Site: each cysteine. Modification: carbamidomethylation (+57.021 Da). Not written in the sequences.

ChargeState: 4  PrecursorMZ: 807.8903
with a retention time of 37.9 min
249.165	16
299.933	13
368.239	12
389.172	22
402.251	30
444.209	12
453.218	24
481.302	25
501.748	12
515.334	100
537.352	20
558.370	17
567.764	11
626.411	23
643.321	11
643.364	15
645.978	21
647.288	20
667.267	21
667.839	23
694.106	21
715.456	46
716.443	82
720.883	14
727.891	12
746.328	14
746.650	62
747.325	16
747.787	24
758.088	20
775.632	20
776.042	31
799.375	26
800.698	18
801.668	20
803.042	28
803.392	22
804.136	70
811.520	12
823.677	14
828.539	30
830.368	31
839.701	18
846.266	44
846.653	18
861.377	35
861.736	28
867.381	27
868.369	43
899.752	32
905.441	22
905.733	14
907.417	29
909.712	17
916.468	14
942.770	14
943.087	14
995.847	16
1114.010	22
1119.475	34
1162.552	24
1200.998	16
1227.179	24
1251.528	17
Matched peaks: 368.24 -> b4-H2O; 389.17 -> b7++; 402.25 -> y3; 444.21 -> b8-H2O++; 453.22 -> b8++; 501.75 -> b9++; 515.33 -> y4; 715.46 -> y6; 746.33 -> b19+++; 803.39 -> p-NH3++++; 811.52 -> y7-NH3; 828.54 -> y7; 867.38 -> b22+++; 905.44 -> b8; 942.77 -> b24+++
Candidate peptides:
1. VGTKCCAKPESERMPCTEDYLSLILNR with an M+1 precursor (0.25)
Measured neutral mass: 3227.532 Da (M+1 peak)

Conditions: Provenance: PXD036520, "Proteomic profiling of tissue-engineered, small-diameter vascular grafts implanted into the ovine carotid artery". The sample comes from Ovis aries. Proteins were subjected to digestion with trypsin. Instrument for these spectra: timsTOF Pro.